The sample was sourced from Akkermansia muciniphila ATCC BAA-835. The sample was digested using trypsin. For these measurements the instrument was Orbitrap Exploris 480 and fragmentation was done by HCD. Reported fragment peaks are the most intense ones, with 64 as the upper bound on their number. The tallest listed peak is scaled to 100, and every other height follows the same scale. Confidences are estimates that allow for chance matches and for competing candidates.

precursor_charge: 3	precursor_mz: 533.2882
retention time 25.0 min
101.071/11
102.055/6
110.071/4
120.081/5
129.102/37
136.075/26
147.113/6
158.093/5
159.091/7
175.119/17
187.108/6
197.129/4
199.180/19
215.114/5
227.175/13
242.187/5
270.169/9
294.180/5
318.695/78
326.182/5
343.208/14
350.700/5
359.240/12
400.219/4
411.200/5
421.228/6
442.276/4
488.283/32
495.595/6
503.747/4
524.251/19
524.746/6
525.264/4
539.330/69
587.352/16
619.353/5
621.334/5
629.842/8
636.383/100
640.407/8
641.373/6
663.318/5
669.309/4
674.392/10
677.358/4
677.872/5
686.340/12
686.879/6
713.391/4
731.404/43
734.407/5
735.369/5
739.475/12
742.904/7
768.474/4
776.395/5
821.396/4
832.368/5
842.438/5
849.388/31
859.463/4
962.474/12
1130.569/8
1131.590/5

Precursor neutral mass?
Computed: 1596.843 Da. Method: (m/z − 1.00728) × 3.

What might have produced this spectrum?
1) WKGAEGGYLPPVPAR: confident, 98%

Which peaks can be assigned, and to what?
175.119 [y1+]; 343.208 [y3+]; 442.276 [y4+]; 539.330 [y5+]; 270.169 [y5++]; 636.383 [y6+]; 318.695 [y6++]; 158.093 [b2++]; 849.388 [b8+]; 962.474 [b9+]; 326.182 [y3-NH3+]; 619.353 [y6-NH3+]; 832.368 [b8-NH3+]; 821.396 [a8+]; 197.129 [PV internal]; 294.180 [PPV internal]; 102.055 [E immonium]; 136.075 [Y immonium]; 159.091 [W immonium]
Likely also present: ILLKGDVQGSVEAIR [z=3] - 227.175 [b2+]; 359.240 [y3+]; 488.283 [y4+]; 587.352 [y5+]; 640.407 [b6+]; 731.404 [y7+]; 739.475 [b7+]; 859.463 [y8+]